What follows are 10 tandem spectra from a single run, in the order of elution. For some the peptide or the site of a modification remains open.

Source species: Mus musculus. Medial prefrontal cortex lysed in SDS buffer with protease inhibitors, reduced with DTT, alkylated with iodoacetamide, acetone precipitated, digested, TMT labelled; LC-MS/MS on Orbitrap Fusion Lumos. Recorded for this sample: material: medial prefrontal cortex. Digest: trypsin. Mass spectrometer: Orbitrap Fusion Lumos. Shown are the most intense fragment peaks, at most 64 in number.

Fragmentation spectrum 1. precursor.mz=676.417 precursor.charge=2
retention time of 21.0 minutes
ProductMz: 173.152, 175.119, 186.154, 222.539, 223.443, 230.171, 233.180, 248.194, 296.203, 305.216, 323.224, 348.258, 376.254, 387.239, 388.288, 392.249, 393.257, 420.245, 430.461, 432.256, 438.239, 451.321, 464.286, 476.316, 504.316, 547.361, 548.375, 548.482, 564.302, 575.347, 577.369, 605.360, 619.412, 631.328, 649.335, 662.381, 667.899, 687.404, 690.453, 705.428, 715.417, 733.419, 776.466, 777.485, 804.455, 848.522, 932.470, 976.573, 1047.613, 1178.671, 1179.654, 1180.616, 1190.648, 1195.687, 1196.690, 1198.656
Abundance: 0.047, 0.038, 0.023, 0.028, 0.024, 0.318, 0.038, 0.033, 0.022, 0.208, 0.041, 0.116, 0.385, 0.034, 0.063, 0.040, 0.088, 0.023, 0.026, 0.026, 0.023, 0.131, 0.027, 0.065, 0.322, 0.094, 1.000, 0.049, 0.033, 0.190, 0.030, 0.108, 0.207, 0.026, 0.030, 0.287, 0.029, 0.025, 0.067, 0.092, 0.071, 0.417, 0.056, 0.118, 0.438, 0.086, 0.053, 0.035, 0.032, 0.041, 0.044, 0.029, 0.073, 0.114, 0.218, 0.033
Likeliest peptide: (tmtpro)-AQSAAAPK(tmtpro) 30%; (tmtpro)-AQSAAPAK(tmtpro) 15%; (tmtpro)-AQASAPAK(tmtpro) 10%
The order of two neighbouring residues is in doubt.
Measured neutral mass: 1350.819 Da
Marked peaks for the first candidate: tag ion 305.216, a1 348.258, b1 376.254, y1 451.321, a2 476.316, b2 504.316, y2 548.375, y3 619.412, b4 662.381, precursor-NH3++ 667.899, y4 690.453, a5 705.428, b5-H2O 715.417, b5 733.419, a6 776.466, b6 804.455, y6 848.522, y7 976.573

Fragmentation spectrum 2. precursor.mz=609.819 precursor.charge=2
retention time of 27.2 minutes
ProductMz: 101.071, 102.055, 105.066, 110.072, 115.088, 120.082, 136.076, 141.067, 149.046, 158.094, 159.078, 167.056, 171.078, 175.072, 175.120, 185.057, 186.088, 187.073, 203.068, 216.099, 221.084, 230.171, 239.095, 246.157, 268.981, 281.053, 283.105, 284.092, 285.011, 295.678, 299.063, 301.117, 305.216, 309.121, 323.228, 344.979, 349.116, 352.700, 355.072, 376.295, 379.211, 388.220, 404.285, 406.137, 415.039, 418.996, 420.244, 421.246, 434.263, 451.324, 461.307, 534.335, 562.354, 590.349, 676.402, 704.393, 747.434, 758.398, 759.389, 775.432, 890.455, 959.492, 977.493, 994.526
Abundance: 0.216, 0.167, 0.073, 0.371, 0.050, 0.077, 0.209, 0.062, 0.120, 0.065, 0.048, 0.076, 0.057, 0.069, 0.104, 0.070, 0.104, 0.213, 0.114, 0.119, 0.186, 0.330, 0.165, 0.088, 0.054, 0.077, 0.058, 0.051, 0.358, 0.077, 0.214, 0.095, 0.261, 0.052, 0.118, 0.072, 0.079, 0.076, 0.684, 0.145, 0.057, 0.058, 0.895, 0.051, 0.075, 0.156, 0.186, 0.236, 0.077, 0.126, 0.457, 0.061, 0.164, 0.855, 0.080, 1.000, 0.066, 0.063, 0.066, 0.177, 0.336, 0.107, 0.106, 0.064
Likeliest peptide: not identified
Measured neutral mass: 1217.623 Da

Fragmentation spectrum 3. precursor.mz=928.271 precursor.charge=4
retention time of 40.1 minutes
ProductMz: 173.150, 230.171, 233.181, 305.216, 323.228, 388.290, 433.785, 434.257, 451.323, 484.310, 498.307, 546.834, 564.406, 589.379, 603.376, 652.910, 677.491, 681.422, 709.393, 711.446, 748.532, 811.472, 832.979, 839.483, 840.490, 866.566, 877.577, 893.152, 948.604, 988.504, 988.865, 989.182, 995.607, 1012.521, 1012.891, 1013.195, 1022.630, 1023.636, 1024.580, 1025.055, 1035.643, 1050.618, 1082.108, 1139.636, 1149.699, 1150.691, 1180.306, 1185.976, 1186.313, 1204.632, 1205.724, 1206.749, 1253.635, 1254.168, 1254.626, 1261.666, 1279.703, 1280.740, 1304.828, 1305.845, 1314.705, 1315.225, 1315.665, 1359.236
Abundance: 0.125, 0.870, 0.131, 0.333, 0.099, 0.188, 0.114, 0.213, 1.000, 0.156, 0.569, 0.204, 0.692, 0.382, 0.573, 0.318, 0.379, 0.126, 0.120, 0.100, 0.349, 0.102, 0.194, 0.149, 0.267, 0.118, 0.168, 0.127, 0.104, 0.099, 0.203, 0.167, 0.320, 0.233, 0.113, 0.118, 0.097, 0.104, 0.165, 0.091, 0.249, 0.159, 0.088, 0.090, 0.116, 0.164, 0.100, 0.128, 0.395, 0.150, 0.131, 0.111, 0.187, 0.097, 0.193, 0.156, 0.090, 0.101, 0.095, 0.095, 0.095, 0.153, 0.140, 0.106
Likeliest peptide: (tmtpro)-EK(tmtpro)EGPQAPRPPPAQANPPPPPEEAPAK(tmtpro) 45%
Measured neutral mass: 3709.055 Da
Marked peaks: tag ion 305.216, b2++ 433.785, b1 434.257, y1 451.323, b3++ 498.307, b2 866.566, b3 995.607, b15++ 1082.108
Probably co-isolated: (tmtpro)-EK(tmtpro)EPIVGSTDYGK(tmtpro)DEDSAEALLK(tmtpro), 4+, precursor 928.52. Ions: y2 564.406, y3 677.491, y4 748.532, y5 877.577, y6 948.604, y7 1035.643

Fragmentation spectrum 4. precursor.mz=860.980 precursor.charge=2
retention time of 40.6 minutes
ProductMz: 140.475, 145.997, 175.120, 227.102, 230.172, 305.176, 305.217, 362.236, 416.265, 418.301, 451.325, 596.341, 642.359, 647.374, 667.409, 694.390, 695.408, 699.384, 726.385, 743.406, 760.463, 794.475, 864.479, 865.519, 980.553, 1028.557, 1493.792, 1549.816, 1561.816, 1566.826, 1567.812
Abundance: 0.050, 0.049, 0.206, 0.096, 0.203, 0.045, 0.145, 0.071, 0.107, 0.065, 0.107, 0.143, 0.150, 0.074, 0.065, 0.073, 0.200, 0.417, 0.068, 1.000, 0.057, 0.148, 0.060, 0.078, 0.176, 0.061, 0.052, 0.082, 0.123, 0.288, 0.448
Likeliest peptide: unknown
Measured neutral mass: 1719.945 Da
Part of the spectrum fits: (tmtpro)-GFSVVADTPELQR, 2+, precursor 861.97. Ions: y1 175.120, b3 596.341, y5 642.359, b4 695.408, y6 743.406, b5 794.475

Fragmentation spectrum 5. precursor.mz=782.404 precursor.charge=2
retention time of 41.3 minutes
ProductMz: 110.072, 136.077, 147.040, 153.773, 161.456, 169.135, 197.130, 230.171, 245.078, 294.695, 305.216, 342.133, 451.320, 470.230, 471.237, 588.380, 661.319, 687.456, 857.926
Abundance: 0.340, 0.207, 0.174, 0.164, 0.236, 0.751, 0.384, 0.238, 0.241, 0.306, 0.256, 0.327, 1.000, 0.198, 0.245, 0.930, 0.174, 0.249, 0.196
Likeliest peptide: unidentified
Measured neutral mass: 1562.793 Da

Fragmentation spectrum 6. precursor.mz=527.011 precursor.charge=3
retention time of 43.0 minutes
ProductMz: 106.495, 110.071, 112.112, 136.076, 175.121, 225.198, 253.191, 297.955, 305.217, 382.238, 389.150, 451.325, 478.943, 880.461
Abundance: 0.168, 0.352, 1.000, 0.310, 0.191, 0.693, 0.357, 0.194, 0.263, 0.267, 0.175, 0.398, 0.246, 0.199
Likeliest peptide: unassigned
Measured neutral mass: 1578.011 Da

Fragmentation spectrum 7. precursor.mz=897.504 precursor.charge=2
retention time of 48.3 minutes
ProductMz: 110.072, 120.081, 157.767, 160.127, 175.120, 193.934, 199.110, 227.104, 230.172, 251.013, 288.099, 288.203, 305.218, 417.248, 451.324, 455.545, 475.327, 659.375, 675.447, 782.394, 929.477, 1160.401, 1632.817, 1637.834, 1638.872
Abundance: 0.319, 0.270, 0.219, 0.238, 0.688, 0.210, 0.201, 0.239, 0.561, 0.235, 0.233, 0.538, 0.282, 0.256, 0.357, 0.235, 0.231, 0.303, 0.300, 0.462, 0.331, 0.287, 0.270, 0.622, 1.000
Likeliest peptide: (tmtpro)-GLSLTETELEELR 80%
Measured neutral mass: 1792.993 Da
Marked peaks: y1 175.120, y2 288.203, tag ion 305.218, y3 417.248, b2 475.327, y5 659.375, b4 675.447

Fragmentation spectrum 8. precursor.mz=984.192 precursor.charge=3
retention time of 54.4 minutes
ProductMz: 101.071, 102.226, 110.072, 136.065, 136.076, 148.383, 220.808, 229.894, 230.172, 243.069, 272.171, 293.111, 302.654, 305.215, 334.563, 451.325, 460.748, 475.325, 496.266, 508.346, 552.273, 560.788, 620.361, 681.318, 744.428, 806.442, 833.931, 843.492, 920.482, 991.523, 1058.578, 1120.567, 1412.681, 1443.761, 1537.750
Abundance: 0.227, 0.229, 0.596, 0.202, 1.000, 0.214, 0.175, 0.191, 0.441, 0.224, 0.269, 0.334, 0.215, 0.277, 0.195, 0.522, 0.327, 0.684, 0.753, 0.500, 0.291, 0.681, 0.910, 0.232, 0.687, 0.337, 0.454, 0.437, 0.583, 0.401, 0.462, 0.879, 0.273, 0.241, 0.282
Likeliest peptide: (tmtpro)-GLPGDVTNQEVHDLLSDYELK(tmtpro) 85%
Modifications: a TMTpro tag on the N-terminus and a TMTpro tag on K21
Chemical formula: C118[13C]14H210N28[15N]4O43
From protein: Ribonucleoprotein PTB-binding 1 (Raver1, Q9CW46)
Organism: Mus musculus
Measured neutral mass: 2949.554 Da
Order not fixed by the main ion series: G1-L2, P3-D5, T7-D13, L14-L20
Marked peaks: imm. Q 101.071, imm. H 110.072, imm. Y 136.076, tag ion 305.215, y1 451.325, b2 475.325, b5 744.428, b13++ 833.931, b6 843.492, b18-H2O++ 1120.567
Probably co-isolated: (tmtpro)-SLDWNAEYEVYVVAENQQGK(tmtpro), 3+, precursor 984.18. Ions: y2 508.346, b3 620.361, b4 806.442, b6 991.523, b9 1412.681

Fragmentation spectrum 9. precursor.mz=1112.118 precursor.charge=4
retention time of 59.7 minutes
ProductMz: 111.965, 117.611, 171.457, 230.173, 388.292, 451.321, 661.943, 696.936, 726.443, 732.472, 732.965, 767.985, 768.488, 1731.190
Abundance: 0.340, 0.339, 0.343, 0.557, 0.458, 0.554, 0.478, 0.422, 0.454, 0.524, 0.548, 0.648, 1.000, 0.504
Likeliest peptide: (tmtpro)-ILK(tmtpro)PNFAAAWEEVGDAFEK(tmtpro)EETFALSSTK(tmtpro) 60%
Measured neutral mass: 4444.443 Da
Marked peaks: y1 451.321, b7++ 696.936, y4 726.443, b8++ 732.472, b9++ 767.985, b9++ isotope 768.488

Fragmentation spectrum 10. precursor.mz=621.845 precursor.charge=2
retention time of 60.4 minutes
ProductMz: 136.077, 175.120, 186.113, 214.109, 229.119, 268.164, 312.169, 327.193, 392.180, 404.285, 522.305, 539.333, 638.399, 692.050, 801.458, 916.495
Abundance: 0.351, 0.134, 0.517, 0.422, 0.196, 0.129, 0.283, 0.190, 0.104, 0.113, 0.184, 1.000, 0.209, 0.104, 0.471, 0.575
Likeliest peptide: none found
Measured neutral mass: 1241.675 Da